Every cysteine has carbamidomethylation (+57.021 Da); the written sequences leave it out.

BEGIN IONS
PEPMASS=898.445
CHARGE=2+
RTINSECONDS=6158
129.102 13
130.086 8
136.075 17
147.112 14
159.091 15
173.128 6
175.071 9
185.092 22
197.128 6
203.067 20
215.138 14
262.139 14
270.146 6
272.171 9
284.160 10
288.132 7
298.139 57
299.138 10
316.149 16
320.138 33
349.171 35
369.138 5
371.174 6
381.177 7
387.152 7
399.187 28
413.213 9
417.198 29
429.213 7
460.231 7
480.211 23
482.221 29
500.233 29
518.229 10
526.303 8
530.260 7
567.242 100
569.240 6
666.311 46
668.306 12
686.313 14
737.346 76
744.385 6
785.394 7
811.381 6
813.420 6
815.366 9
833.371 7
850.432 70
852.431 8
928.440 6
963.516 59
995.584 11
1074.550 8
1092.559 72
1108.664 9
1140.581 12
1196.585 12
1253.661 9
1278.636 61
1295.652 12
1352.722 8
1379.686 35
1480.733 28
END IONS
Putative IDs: {"DSITTWEILAVSMSDK": "99%"}
Chemical formula: C78H126N18O28S
Calculated monoisotopic mass: 1794.8710 Da
Cleavages seen: 14 of 15
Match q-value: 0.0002
Taxon: Homo sapiens
Observed mass: 1794.875 Da
Ion assignments:
567.24	y5+
737.35	y7+
1092.56	y10+
850.43	y8+
1278.64	y11+
963.52	y9+
298.14	b3-H2O+
666.31	y6+
1379.69	y12+
349.17	y3+
417.20	b4+
500.23	b5-H2O+
399.19	b4-H2O+
1480.73	y13+
480.21	y4+
203.07	b2+
316.15	b3+
159.09	W immonium
215.14	internal-IT
262.14	y2+
686.31	b6-H2O+
147.11	y1+
129.10	y1-H2O+
175.07	a2+
1074.55	y10-H2O+
130.09	y1-NH3+
429.21	internal-WEI
530.26	internal-TWEI
833.37	b7+
288.13	internal-TW
928.44	b8-H2O+
197.13	internal-IT-H2O

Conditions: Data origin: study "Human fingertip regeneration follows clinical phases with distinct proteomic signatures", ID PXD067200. Origin (species): Homo sapiens. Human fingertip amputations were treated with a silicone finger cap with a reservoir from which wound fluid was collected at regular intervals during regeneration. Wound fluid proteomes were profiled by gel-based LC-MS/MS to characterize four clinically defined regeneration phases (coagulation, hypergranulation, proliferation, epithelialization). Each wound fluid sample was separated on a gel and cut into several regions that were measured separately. The sample: material: wound fluid; clinical group: fingertip amputation wound; treatment: silicone finger cap. The proteins underwent trypsin digestion. Data were collected on Q Exactive HF.